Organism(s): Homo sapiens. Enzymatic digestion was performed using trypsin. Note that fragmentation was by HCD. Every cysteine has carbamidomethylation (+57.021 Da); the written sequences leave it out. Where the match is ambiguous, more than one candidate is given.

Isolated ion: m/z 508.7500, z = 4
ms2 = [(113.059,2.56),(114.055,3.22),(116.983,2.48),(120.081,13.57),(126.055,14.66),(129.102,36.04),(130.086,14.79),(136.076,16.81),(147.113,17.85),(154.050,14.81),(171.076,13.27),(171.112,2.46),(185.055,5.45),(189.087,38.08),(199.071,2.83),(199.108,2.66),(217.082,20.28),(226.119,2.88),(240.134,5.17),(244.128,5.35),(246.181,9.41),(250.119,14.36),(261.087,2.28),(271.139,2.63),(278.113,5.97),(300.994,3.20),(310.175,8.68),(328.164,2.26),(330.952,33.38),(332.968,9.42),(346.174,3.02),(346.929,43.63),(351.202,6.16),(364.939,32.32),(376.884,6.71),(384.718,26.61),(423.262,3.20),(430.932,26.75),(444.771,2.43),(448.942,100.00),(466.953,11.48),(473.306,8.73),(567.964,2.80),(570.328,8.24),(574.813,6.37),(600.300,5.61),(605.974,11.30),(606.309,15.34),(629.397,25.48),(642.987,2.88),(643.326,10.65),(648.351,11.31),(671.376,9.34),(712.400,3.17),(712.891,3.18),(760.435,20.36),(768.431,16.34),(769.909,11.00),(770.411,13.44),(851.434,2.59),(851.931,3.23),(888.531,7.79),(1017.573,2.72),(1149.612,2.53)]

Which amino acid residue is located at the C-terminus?
Lysine, K.

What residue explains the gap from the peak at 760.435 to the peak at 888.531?
Taking the difference yields 128.096, in agreement with lysine (K), residue mass 128.095.

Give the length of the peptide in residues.
Number of residues: 17.

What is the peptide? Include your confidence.
SENYDKFMEKMGVNIVK [confident]

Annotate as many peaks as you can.
189.087: a2
129.102: y1-H2O
629.397: y6
760.435: y7
217.082: b2
147.113: y1
136.076: imm(Y)
606.309: y15^3+ 13C
130.086: y1-NH3
120.081: imm(F)
770.411: y13^2+ 13C
648.351: y11^2+
605.974: y15^3+
769.909: y13^2+
246.181: y2
473.306: y4
888.531: y8
574.813: y10^2+
851.931: y14^2+ 13C
712.400: y12^2+
199.071: b2-H2O
567.964: y14^3+
1017.573: y9
271.139: internal-GVN
851.434: y14^2+
444.771: y8^2+

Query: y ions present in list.
y1, y2, y4, y6, y7, y8, y9, y10, y11, y12, y13, y14 and y15.

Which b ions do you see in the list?
b2.

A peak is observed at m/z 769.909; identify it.
The annotation at m/z 769.909 is y13^2+, which stands for the last 13 residues (DKFMEKMGVNIVK), charge 2+.